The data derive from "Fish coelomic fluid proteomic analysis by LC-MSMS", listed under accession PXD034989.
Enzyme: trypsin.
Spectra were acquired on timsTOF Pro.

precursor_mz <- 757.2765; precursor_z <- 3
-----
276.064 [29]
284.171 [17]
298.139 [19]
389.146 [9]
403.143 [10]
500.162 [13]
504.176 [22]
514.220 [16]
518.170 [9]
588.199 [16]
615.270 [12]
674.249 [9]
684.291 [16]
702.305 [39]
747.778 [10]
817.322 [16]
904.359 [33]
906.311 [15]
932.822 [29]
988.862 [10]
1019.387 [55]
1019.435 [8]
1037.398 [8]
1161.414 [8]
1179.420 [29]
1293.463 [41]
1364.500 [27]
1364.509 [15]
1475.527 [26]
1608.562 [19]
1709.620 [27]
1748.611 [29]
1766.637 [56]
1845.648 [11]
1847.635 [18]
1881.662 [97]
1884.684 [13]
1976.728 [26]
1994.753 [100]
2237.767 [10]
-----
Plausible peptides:
1. DC(cam)LDGTDEANC(cam)DSDSTDDHK, probability 99%
Modified residues: carbamidomethylation on C2 and carbamidomethylation on C11 | Formula: C84H128N26O44S2 | Calculated monoisotopic mass: 2268.8019 Da | Explained intensity: 85% | Bond coverage: 15 of 19 | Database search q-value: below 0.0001 | Precursor neutral mass: 2268.808 Da
What each peak is: 284.17 is y(2)+; 514.22 is y(4)+; 615.27 is y(5)+; 702.31 is y(6)+; 817.32 is y(7)+; 904.36 is y(8)+; 1019.39 is y(9)+; 1179.42 is y(10)+; 1293.46 is y(11)+; 1364.50 is y(12)+; 1608.56 is y(14)+; 1709.62 is y(15)+; 1766.64 is y(16)+; 1881.66 is y(17)+; 1994.75 is y(18)+; 276.06 is b(2)+; 389.15 is b(3)+; 504.18 is b(4)+; 906.31 is b(8)+; 684.29 is y(6)-H2O+; 1161.41 is y(10)-H2O+; 674.25 is y(12)-NH3++; 1475.53 is y(13)-H2O+; 1748.61 is y(16)-H2O+; 932.82 is y(17)-NH3++; 1976.73 is y(18)-H2O+; 988.86 is y(18)-H2O++; 403.14 is internal GTDE